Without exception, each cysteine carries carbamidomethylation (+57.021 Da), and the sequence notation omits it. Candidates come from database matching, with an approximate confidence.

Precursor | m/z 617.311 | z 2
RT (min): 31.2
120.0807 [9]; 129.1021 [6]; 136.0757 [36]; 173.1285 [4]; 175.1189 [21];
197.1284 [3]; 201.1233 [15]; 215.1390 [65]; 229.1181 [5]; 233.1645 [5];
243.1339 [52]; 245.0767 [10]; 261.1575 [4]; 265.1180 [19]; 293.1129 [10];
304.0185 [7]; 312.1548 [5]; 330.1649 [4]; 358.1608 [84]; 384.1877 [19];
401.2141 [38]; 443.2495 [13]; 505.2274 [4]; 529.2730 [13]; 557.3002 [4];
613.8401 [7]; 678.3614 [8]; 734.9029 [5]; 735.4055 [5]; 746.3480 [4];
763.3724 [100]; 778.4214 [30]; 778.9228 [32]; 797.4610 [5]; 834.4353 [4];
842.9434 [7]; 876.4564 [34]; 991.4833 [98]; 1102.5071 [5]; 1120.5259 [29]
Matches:
  IEDIFSQPER - 99%
Modifications: none; Monoisotopic mass: 1232.6037 Da; Backbone bonds with an ion: 7 of 9; From protein: NACHT, LRR and PYD domains-containing protein 9 (NLRP9, Q7RTR0); Protein positions: 213-222; Taxon: Homo sapiens
Fragment ions:
y6: 763.3724
y8: 991.4833
b3: 358.1608
a2: 215.1390
b2: 243.1339
y3: 401.2141
y7: 876.4564
y9: 1120.5259
y1: 175.1189
y3-NH3: 384.1877
int(DI-CO): 201.1233
y4: 529.2730
int(ED): 245.0767
imm F: 120.0807
int(IF-CO): 233.1645
int(DI): 229.1181
y9-H2O: 1102.5071
y6-NH3: 746.3480
a3: 330.1649
int(IF): 261.1575
int(EDIF): 505.2274

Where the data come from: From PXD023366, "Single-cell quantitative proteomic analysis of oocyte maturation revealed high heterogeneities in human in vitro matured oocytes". Material from Homo sapiens was analysed. Sample conditions: material: oocyte (single cell); time: metaphase II; treatment: in vitro maturation. Enzyme used for proteolysis: trypsin. Peptides were fragmented with HCD and the spectra were recorded on Q Exactive HF.